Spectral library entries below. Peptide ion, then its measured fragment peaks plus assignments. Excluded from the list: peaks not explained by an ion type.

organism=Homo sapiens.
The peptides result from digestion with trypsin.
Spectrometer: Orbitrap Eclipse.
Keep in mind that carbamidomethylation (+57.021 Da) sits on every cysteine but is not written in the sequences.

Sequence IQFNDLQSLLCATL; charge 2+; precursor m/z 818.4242
133.042; I=353 (immonium C(cam))
173.092; I=265 (internal AT)
201.124; I=279 (internal SL)
204.080; I=177 (internal CA-CO)
215.139; I=241 (y2-H2O)
225.124; I=182 (b2-NH3)
229.117; I=276 (internal DL)
232.075; I=538 (internal CA)
233.149; I=867 (y2)
242.149; I=999 (b2)
274.122; I=268 (internal LC)
286.176; I=168 (y3-H2O)
315.110; I=192 (internal CAT-H2O)
333.122; I=561 (internal CAT)
345.159; I=322 (internal LCA)
389.217; I=206 (b3)
446.207; I=581 (y4-H2O)
458.243; I=148 (internal LLCA)
464.219; I=474 (y4)
601.262; I=321 (b5-NH3)
618.290; I=667 (b5)
714.340; I=137 (b6-NH3)
731.369; I=271 (b6)
759.399; I=232 (y7-H2O)
859.422; I=262 (b7)
928.460; I=604 (b8-H2O)
946.461; I=525 (b8)
1041.544; I=345 (b9-H2O)
1042.525; I=354 (b9-NH3)
1059.542; I=311 (b9)
1172.629; I=232 (b10)
Certainty: 99%

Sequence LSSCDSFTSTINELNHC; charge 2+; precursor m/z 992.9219
201.122; I=120 (b2)
316.104; I=129 (y2)
363.096; I=195 (internal SCD)
430.150; I=268 (y3)
450.128; I=191 (internal SSCD)
543.238; I=149 (y4)
672.273; I=193 (y5)
786.319; I=443 (y6)
899.400; I=221 (y7)
1000.458; I=431 (y8)
1087.485; I=623 (y9)
1171.514; I=190 (y10-NH3)
1188.531; I=999 (y10)
1318.570; I=117 (y11-NH3)
1335.586; I=339 (y11)
1422.633; I=258 (y12)
1537.656; I=213 (y13)
Certainty: 99%

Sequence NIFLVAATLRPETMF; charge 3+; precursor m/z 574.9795
104.052; I=94 (immonium M)
120.080; I=816 (immonium F)
166.086; I=999 (y1)
200.139; I=801 (a2)
228.134; I=400 (b2)
233.165; I=160 (internal IF-CO)
261.160; I=258 (internal IF)
297.125; I=77 (y2)
328.151; I=97 (internal PET)
360.230; I=94 (internal FLV)
375.203; I=529 (b3)
471.260; I=48 (b4-NH3)
488.288; I=220 (b4)
587.361; I=88 (b5)
658.391; I=68 (b6)
780.376; I=60 (y6)
893.458; I=88 (y7)
994.505; I=132 (y8)
1065.547; I=145 (y9)
1099.650; I=165 (b10)
1136.574; I=166 (y10)
1235.647; I=75 (y11)
1330.727; I=64 (y12-H2O)
1426.799; I=47 (b13)
Certainty: 99%